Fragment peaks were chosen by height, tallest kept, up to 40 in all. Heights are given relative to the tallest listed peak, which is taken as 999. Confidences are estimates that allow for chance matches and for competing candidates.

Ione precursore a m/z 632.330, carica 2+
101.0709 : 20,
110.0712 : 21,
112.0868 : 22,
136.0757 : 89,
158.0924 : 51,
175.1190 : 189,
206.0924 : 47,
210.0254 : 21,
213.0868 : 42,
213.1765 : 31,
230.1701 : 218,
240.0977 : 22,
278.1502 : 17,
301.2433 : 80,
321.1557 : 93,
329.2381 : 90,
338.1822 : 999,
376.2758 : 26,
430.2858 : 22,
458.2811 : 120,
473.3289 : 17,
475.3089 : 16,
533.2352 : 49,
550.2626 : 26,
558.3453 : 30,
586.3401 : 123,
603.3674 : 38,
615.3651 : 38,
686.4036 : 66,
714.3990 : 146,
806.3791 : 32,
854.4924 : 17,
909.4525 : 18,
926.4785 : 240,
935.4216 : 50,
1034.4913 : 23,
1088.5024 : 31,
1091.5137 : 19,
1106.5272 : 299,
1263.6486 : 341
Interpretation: [TMT6plex]-VEQQPDYR (secure)
Backbone bonds with an ion: 6 of 7
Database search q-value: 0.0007
Protein's organism: Homo sapiens
Measured neutral mass: 1262.645 Da
Peak annotations: 101.0709 [imm(Q)] | 112.0868 [imm(R-NH3)] | 136.0757 [imm(Y)] | 158.0924 [y1-NH3+] | 175.1190 [y1+] | 213.0868 [internal PD] | 230.1701 [tag ion] | 301.2433 [a1+] | 321.1557 [y2-NH3+] | 329.2381 [b1+] | 338.1822 [y2+] | 430.2858 [a2+] | 458.2811 [b2+] | 533.2352 [y4-NH3+] | 550.2626 [y4+] | 558.3453 [a3+] | 586.3401 [b3+] | 686.4036 [a4+] | 714.3990 [b4+] | 806.3791 [y6+] | 909.4525 [b6-NH3+] | 926.4785 [b6+] | 935.4216 [y7+] | 1263.6486 [p+]

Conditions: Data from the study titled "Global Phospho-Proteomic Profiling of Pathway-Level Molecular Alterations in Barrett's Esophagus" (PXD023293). In terms of species, the sample is from Homo sapiens. Conditions of this sample: material: esophageal biopsy; multiplexed: Barrett's esophagus, paired adjacent normal and non-Barrett's control biopsies. The protein sample was treated with trypsin for digestion. The instrument used was Q Exactive HF-X. Charge deconvolution was applied to those fragments whose charge was readable.